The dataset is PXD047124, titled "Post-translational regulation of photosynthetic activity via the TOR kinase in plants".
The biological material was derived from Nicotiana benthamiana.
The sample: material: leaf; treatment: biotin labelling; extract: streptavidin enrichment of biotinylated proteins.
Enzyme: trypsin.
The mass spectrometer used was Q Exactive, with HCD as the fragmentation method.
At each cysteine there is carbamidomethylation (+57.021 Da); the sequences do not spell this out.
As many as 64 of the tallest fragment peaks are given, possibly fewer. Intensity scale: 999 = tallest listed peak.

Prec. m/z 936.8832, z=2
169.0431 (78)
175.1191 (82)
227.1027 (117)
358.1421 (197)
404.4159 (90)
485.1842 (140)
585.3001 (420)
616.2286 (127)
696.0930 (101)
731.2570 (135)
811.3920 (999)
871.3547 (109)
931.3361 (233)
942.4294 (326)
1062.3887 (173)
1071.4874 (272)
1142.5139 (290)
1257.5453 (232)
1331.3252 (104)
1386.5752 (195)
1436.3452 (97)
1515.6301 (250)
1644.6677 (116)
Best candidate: MPEEEDAEMPEPSPER
Estimated confidence: secure
Modified residues: none | Formula: C76H117N19O32S2 | Theoretical neutral mass: 1871.7553 Da | Mass error: -1.9 ppm | Matched intensity: 88%
Annotation: 811.3920 y(7) | 585.3001 y(5) | 942.4294 y(8) | 1142.5139 y(10) | 1071.4874 y(9) | 1515.6301 y(13) | 931.3361 b(8) | 1257.5453 y(11) | 358.1421 b(3) | 1386.5752 y(12) | 1062.3887 b(9) | 731.2570 b(6) | 616.2286 b(5) | 227.1027 int. PE | 1644.6677 y(14) | 871.3547 y(15)^2 | 175.1191 y(1)